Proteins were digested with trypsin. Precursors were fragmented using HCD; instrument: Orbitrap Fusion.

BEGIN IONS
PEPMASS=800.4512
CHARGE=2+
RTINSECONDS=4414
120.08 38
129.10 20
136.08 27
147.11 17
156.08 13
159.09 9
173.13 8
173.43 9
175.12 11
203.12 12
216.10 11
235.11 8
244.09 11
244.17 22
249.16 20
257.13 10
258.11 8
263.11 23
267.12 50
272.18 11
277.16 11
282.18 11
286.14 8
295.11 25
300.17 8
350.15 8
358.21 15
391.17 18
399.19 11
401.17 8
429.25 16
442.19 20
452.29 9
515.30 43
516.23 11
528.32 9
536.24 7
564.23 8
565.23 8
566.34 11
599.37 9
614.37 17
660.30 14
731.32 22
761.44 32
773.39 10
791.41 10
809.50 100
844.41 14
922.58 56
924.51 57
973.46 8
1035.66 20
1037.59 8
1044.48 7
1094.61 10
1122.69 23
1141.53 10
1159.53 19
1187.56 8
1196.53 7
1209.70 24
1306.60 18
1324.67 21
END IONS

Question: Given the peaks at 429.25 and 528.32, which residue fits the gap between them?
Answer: The interval measures 99.07 and matches valine (V), residue mass 99.07.

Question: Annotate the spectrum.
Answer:
ion	m/z
y1 +K	147.11
y2 +P	244.17
y3 +N	358.21
y4 +A	429.25
y5 +V	528.32
y6 +A	599.37
y8 +PI	809.50
y9 +L	922.58
y10 +I	1035.66
y11 +S	1122.69
b2 +FD	263.11
b3 +Q	391.17
b5 +SS	565.23
b7 +IL	791.41
y1-18	129.10
b6-18	660.30
b7-18	773.39
a2	235.11
internal PIA	282.18
internal PIAVAN	566.34
immonium F	120.08

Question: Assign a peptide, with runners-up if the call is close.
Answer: FDQSSILPIAVANPK (99%)